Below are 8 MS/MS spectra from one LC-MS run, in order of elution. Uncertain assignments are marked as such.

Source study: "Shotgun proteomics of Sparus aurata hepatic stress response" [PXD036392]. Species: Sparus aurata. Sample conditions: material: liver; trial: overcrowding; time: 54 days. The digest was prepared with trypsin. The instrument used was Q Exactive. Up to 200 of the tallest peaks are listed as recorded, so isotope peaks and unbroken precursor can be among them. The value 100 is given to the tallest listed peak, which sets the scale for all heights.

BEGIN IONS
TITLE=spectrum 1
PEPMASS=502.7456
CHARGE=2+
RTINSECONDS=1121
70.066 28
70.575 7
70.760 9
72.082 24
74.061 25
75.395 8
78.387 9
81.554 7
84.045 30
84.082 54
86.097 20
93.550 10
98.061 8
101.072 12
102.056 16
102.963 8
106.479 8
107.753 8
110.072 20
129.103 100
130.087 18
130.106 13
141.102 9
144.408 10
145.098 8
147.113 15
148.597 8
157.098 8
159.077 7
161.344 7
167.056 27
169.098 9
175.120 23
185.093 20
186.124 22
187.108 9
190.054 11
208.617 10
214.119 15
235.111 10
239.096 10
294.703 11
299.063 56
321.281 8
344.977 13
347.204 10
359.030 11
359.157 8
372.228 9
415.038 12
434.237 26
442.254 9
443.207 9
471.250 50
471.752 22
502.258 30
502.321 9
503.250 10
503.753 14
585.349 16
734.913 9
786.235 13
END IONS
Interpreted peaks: none
Candidate: no reliable match

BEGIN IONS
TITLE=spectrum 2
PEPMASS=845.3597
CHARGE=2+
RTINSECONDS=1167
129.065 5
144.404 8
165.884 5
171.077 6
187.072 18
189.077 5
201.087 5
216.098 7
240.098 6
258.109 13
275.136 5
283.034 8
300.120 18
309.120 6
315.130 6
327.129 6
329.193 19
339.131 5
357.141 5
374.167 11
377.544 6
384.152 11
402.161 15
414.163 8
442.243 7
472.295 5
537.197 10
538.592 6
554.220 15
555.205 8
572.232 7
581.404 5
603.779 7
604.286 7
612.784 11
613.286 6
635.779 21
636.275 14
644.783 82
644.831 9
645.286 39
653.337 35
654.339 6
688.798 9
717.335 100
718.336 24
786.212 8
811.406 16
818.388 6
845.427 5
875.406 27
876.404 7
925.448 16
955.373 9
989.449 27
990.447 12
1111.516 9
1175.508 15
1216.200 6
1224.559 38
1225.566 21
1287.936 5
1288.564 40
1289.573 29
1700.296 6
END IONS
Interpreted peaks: none
Candidate: unknown

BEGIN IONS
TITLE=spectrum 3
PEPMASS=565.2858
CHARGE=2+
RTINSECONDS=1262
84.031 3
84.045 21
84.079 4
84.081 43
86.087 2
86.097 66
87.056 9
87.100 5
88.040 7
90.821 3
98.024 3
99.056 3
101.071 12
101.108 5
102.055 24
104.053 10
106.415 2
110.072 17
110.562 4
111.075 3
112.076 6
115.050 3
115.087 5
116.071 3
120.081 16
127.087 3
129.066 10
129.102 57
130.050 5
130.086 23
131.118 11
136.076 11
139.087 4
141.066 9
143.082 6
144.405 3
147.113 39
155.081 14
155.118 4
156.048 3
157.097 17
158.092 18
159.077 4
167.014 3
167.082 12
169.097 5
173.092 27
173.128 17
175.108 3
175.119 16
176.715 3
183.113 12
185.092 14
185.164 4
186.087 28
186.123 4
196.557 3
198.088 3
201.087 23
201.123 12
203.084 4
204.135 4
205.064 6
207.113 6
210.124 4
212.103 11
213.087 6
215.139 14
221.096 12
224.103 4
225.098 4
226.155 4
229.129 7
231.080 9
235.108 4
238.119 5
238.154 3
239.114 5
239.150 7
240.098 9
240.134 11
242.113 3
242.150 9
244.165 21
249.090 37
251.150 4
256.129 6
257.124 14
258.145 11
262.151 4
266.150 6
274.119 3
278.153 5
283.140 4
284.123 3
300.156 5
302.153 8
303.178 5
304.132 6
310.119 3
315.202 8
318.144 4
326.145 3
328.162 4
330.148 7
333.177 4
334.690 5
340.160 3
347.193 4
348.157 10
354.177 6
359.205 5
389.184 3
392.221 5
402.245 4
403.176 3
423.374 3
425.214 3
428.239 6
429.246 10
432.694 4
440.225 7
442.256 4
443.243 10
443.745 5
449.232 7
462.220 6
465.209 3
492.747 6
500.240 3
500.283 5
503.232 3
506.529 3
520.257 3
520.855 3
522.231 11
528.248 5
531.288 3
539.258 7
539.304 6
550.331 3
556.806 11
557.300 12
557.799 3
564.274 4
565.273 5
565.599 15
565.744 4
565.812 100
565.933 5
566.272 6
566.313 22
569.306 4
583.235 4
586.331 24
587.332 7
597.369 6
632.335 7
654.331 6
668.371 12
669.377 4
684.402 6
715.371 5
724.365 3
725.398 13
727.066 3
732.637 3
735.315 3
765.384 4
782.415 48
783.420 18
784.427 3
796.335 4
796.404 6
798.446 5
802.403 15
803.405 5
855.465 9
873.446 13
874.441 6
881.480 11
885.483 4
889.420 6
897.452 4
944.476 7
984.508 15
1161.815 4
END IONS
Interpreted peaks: 86.10 imm(L/I), 186.09 b2, 102.06 imm(E), 586.33 y5, 84.05 imm(E-H2O), 158.09 a2, 175.12 y1, 802.40 y7, 257.12 b3, 873.45 y8, 240.10 b3-NH3, 87.06 a1, 944.48 y9, 229.13 a3, 587.33 y5 isotope, 715.37 y6, 239.11 b3-H2O, 803.41 y7 isotope, 87.10 imm(L/I) isotope, 328.16 b4, 569.31 y5-NH3, 262.15 y2
Candidate: NAAASEPLNSR
Posterior probability: 85%
Monoisotopic mass: 1128.5523 Da
Precursor mass error: +4.2 ppm
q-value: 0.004
Species: Sparus aurata

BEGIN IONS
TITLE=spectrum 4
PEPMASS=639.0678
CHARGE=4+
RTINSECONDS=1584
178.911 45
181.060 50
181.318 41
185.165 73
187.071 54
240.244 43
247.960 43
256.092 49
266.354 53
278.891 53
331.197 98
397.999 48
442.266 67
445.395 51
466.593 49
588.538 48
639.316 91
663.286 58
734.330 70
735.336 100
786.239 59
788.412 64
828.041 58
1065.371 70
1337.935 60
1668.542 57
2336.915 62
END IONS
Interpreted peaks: none
Candidate: no confident match

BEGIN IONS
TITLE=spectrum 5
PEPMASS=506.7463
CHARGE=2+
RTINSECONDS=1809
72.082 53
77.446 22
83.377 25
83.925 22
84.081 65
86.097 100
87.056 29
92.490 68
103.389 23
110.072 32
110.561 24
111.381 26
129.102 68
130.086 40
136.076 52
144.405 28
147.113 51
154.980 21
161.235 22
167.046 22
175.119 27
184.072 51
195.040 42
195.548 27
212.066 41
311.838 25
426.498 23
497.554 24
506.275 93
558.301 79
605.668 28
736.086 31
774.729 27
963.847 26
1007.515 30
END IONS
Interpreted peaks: none
Candidate: no confident match

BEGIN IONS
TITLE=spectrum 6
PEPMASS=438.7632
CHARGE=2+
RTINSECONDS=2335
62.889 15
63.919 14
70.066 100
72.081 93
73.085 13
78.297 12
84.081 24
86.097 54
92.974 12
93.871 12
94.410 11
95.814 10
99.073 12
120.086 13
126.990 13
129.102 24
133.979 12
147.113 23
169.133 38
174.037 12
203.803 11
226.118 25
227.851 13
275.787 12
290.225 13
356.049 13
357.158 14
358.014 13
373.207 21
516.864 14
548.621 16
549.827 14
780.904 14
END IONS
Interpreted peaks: none
Candidate: no reliable match

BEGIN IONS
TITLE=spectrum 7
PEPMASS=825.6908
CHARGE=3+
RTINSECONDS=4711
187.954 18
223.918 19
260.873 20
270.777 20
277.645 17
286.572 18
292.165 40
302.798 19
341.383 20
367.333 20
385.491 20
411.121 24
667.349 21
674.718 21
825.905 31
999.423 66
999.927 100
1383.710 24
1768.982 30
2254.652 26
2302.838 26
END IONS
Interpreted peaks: none
Candidate: no peptide assigned

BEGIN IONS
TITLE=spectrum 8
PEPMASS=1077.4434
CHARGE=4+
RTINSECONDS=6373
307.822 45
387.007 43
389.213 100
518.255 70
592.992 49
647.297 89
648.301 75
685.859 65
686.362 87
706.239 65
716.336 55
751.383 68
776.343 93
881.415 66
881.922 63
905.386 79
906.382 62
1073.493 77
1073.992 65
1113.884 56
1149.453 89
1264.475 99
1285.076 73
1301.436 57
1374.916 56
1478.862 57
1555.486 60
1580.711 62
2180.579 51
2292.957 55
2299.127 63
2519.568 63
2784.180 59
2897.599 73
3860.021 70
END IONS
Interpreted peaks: none
Candidate: no confident match